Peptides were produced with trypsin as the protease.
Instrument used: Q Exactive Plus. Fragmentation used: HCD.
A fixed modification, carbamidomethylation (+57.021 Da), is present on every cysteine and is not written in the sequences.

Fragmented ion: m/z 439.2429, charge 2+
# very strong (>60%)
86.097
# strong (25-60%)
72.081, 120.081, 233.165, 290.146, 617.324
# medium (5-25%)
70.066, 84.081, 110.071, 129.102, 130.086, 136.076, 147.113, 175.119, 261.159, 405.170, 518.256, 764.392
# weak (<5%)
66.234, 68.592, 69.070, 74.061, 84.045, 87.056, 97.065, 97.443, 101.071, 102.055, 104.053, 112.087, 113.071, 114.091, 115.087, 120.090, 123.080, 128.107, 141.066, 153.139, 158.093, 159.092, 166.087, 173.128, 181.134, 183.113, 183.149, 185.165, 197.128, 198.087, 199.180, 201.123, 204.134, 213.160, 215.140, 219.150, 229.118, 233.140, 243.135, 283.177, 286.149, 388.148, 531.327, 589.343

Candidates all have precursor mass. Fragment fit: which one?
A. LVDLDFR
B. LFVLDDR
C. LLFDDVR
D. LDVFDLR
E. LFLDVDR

Answer: B
b and y ions that find a matching peak: 3 for A, 7 for B, 2 for C, 3 for D and 5 for E.

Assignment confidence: 99%
Ions assigned: imm L/I at 86.10, imm F at 120.08, a2 at 233.17, y5 at 617.32, imm V at 72.08, y2 at 290.15, y1 at 175.12, b2 at 261.16, y4 at 518.26, y6 at 764.39, y3 at 405.17, internal-LD-CO at 201.12, internal-VL-CO at 185.17, y3-NH3 at 388.15, internal-LD at 229.12, y1-NH3 at 158.09, imm R-NH3 at 112.09, internal-VL at 213.16